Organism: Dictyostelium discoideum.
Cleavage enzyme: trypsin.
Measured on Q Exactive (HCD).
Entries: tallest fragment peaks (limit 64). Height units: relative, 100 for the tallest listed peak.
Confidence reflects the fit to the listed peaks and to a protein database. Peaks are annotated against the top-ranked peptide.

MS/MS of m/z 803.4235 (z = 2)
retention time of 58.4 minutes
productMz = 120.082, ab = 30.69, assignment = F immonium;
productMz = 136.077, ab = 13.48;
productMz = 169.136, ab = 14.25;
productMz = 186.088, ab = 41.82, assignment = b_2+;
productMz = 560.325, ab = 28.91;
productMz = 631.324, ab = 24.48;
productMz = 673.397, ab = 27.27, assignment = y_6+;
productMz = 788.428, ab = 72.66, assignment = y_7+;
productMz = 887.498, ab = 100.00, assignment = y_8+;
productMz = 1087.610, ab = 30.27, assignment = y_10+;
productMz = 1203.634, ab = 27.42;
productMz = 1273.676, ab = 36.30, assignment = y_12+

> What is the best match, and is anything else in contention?
1. GQFADSIVDLSGIQR (secure)